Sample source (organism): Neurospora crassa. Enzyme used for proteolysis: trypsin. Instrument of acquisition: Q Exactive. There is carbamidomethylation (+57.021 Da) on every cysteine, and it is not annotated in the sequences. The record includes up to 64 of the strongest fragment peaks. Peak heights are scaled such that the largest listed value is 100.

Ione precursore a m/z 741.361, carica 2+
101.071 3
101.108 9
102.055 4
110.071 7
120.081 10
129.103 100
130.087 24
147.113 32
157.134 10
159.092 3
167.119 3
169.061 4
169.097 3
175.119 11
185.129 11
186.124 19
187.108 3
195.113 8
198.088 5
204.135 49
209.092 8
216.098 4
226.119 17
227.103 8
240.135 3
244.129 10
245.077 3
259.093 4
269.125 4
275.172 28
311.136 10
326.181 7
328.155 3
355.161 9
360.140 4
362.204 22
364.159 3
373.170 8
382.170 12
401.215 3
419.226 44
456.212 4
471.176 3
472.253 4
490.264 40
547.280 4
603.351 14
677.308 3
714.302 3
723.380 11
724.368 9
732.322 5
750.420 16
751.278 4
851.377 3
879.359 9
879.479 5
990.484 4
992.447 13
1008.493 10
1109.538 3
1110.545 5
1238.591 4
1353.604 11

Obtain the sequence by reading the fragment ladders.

For precursor m/z 741.361 and charge 2+: neutral mass 1480.707 Da.

y ladder (C-terminus first), start = water + proton (19.018):
y1 147.113: +128.095 = K
y2 204.135: +57.022 = G
y3 275.172: +71.037 = A
y4 362.204: +87.032 = S
y5 419.226: +57.022 = G
y6 490.264: +71.038 = A
y7 603.351: +113.087 = L/I
y8 750.420: +147.069 = F
y10 1008.493: +258.073 = a mass that would fit E + E
y11 1109.538: +101.045 = T
y12 1238.591: +129.053 = E
y13 1353.604: +115.013 = D
MH+ - last y ion: 128.11 = K

b series, read from the N-terminus, beginning at a proton (1.007):
b2 244.129: +243.122 = a gap that fits D + K, or R + S (order open)
b3 373.170: +129.041 = E
b ion 879.359: +506.189 = a stretch that the mass alone does not identify
b ion 992.447: +113.088 = L/I

Putting the steps together: KDET{258.073}FLAGSAGK. This is not a full sequence. L stands for leucine or isoleucine, which have the same mass.

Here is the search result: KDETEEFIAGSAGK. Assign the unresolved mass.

The gap of 258.073 is EE, calculated 258.085.
Whole peptide: calculated 1480.705 Da, measured 1480.707.

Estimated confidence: very high, 99%
Assigned peaks: 101.108 a1, 102.055 E immonium, 120.081 F immonium, 129.103 y1-H2O, 130.087 y1-NH3, 147.113 y1, 157.134 internal-IA-CO, 185.129 internal-IA, 186.124 y2-H2O, 187.108 y2-NH3, 198.088 internal-AGS-H2O, 204.135 y2, 216.098 internal-AGS, 226.119 b2-H2O, 227.103 b2-NH3, 244.129 b2, 245.077 internal-DE, 259.093 internal-EE, 275.172 y3, 355.161 b3-H2O, 360.140 internal-ETE, 362.204 y4, 373.170 b3, 401.215 y5-H2O, 419.226 y5, 456.212 b4-H2O, 472.253 y6-H2O, 490.264 y6, 603.351 y7, 677.308 y13++, 714.302 b6-H2O, 750.420 y8, 851.377 a7, 879.359 b7, 990.484 y10-H2O, 992.447 b8, 1008.493 y10, 1109.538 y11, 1110.545 y11 13C, 1238.591 y12, 1353.604 y13